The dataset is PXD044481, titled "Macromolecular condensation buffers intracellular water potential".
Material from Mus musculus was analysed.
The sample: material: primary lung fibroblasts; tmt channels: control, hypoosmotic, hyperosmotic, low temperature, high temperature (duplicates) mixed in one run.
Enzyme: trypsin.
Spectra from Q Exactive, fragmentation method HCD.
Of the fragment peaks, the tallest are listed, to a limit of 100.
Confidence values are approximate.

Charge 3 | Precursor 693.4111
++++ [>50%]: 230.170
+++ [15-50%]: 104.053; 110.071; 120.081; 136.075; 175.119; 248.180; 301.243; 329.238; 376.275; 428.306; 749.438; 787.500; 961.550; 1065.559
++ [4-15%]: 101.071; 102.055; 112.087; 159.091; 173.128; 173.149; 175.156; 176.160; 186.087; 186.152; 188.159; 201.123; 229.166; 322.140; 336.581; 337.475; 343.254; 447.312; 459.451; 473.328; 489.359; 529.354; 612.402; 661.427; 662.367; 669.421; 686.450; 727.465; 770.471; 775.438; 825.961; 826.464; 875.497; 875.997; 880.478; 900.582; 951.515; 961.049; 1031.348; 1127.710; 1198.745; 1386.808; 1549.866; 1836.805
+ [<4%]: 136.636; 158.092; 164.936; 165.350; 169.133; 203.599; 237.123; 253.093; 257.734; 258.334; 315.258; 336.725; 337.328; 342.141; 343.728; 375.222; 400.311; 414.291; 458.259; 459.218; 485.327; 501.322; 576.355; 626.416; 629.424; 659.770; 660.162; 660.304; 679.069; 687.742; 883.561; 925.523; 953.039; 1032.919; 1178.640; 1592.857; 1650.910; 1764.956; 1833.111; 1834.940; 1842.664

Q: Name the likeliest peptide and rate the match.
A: [TMT6plex]-VVTYGMANLLTGPK[TMT6plex]R (very high, 99%)

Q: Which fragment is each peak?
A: {"230.170": "intact tag", "329.238": "b1", "301.243": "a1", "749.438": "b5", "175.119": "y1", "136.075": "imm. Y", "104.053": "imm. M", "428.306": "b2", "1065.559": "b8", "787.500": "y5", "529.354": "b3", "875.997": "y14^2 isotope", "880.478": "b6", "900.582": "y6", "770.471": "y5-NH3", "826.464": "y13^2 isotope", "686.450": "y4", "951.515": "b7", "825.961": "y13^2", "1386.808": "y11", "875.497": "y14^2", "669.421": "y4-NH3", "1127.710": "y8", "775.438": "y12^2", "201.123": "VT internal", "1198.745": "y9", "186.087": "AN internal", "612.402": "y3-NH3", "173.128": "VT-CO internal", "322.140": "TYG internal", "112.087": "imm. R-NH3", "1549.866": "y12", "158.092": "y1-NH3", "1178.640": "b9", "883.561": "y6-NH3", "629.424": "y3", "1650.910": "y13", "343.728": "y4^2", "400.311": "a2"}

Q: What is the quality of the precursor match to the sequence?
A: Computed m/z 693.4114, giving -0.4 ppm error.

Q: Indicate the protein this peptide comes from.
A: Synaptic vesicle membrane protein VAT-1 homolog (Vat1, Q62465), residues 295 to 309.